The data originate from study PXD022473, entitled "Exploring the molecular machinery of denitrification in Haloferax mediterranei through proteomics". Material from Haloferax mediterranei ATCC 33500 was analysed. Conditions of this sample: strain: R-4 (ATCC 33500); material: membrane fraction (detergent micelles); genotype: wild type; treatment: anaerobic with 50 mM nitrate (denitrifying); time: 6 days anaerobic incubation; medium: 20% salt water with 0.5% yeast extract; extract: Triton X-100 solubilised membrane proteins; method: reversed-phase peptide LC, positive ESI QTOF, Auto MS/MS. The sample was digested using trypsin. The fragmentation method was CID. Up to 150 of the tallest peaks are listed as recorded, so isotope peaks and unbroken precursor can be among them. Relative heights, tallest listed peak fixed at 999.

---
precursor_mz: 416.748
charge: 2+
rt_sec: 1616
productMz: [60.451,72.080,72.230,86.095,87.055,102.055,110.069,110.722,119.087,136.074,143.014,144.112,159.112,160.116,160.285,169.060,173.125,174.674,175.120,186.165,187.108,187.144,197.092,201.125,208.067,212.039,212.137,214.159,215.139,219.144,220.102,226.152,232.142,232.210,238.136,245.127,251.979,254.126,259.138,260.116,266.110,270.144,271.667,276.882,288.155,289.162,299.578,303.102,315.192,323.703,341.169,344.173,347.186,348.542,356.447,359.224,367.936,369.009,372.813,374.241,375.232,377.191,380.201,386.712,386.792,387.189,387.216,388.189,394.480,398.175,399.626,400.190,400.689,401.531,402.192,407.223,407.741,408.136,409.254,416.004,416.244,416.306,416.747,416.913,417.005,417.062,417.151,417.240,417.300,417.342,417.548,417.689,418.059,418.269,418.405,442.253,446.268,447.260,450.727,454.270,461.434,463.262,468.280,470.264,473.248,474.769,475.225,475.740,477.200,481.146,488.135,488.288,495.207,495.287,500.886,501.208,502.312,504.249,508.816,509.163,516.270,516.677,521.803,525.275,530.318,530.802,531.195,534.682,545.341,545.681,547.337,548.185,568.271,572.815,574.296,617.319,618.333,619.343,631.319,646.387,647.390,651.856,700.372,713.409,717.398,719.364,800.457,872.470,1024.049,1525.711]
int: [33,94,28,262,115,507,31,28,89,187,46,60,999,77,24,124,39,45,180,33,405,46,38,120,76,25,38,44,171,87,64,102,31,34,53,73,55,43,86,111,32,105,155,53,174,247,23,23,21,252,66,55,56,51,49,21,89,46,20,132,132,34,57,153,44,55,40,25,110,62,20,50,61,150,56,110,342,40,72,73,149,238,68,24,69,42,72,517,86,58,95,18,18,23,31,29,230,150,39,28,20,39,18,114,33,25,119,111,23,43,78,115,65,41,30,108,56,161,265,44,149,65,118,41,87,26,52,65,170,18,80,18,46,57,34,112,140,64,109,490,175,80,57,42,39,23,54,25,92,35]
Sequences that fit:
- SVTVAVTR, confident, 98%
Calculated monoisotopic mass: 831.4814 Da
Explained intensity: 28%
Backbone bonds with an ion: 5 of 7
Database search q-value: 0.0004
Order not fixed by the main ion series: S1-V2, V6-T7
Annotation:
175.120 → y1
375.232 → y3
446.268 → y4
545.341 → y5
646.387 → y6
323.703 → y6 2+
187.108 → b2
288.155 → b3
259.138 → y2-NH3
270.144 → b3-H2O
159.112 → a2
407.741 → precursor-H2O 2+
416.747 → precursor 2+
72.080 → V immonium
160.116 → a2 13C
647.390 → y6 13C